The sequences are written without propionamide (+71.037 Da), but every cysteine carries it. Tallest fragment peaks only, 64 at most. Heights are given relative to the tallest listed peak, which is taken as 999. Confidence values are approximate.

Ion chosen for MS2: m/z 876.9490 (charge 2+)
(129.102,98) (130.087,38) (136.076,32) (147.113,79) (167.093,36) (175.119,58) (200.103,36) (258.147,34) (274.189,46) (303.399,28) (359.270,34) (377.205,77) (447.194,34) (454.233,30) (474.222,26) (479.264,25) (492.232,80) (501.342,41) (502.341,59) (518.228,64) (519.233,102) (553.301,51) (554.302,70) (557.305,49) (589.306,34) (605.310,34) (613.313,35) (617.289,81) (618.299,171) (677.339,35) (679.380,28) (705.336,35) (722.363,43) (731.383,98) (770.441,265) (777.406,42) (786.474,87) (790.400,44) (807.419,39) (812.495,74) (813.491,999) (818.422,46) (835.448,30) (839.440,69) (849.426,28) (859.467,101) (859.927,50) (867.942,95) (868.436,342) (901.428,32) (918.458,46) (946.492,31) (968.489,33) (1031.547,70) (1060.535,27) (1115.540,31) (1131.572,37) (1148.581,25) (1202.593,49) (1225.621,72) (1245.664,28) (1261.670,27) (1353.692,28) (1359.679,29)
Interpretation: no reliable match
Measured neutral mass: 1751.883 Da

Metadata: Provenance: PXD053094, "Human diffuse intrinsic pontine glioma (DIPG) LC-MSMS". Biological source: Homo sapiens. Recorded for this sample: material: anti-Flag immunoprecipitate from whole-cell lysate; extract: Flag affinity pull-down, SDS-PAGE gel bands. Enzyme: trypsin. Which instrument and fragmentation? Q Exactive HF and HCD.